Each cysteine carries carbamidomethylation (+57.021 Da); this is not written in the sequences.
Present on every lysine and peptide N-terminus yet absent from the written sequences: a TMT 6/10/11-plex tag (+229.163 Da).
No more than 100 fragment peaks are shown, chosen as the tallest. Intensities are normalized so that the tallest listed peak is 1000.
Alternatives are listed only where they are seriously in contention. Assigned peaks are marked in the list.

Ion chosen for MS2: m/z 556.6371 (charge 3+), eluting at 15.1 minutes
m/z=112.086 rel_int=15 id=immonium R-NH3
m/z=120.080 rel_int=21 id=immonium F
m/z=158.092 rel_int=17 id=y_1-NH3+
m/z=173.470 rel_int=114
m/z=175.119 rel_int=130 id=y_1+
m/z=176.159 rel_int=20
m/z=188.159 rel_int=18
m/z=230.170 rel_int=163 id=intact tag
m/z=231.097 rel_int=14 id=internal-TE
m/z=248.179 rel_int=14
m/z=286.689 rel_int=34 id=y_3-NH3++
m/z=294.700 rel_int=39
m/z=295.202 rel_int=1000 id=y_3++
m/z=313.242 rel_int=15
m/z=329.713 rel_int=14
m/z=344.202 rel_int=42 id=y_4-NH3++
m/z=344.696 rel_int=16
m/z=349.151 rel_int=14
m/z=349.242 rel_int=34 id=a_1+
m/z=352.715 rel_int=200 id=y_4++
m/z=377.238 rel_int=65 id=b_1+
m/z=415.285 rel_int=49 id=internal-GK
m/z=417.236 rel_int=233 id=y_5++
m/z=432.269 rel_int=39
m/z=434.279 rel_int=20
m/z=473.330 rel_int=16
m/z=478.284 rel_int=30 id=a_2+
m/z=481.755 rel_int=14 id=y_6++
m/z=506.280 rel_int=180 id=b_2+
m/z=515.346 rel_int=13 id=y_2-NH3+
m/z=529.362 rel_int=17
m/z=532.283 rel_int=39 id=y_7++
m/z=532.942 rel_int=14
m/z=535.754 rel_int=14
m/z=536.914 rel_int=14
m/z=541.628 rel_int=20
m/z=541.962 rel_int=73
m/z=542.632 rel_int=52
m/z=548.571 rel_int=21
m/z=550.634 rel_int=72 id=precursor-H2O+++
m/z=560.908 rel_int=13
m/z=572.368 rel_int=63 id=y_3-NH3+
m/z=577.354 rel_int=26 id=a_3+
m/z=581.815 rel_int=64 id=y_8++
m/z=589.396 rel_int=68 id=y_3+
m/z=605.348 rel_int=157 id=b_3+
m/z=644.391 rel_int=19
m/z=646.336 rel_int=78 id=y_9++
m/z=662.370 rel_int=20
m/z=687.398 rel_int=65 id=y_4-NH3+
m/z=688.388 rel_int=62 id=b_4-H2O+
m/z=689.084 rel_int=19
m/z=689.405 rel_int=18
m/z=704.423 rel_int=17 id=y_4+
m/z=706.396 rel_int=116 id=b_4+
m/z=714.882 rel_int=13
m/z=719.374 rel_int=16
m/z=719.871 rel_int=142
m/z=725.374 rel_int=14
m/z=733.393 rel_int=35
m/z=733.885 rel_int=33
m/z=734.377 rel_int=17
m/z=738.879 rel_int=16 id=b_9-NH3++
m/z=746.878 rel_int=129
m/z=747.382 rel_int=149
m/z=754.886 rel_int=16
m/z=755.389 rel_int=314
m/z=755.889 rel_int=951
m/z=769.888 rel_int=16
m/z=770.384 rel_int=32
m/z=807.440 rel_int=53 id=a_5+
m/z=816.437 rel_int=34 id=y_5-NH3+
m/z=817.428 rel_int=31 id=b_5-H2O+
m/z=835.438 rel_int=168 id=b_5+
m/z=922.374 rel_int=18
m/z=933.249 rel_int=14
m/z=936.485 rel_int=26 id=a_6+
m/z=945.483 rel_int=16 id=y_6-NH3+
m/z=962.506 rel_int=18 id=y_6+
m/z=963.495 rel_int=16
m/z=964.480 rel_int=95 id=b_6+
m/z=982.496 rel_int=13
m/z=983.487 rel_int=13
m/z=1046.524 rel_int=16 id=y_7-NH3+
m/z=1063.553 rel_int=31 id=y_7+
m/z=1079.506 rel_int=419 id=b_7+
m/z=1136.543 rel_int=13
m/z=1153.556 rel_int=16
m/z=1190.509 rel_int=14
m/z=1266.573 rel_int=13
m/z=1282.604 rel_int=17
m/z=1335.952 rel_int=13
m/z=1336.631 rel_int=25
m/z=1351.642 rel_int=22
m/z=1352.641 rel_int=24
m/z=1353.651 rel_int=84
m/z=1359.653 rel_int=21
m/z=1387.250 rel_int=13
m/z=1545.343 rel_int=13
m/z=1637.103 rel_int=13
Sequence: FEVTEEDGKR (confidence 0.99)
Modifications: only the fixed ones | Precursor error: -2.2 ppm | Explained intensity: 58% | Measured neutral mass: 1666.889 Da | Order taken from the database: G8-K9

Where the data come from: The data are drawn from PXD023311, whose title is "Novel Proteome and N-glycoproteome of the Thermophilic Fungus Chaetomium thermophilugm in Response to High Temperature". The sample was taken from Thermochaetoides thermophila. Experimental condition: strain: CGMCC 3.17990; material: mycelium; medium: CCM medium; time: 3 days growth; temperature: 30, 50 and 55 °C mixed in one TMT set; fraction: 5. Proteins were subjected to digestion with trypsin. Fragmentation: HCD; instrument: Q Exactive Plus.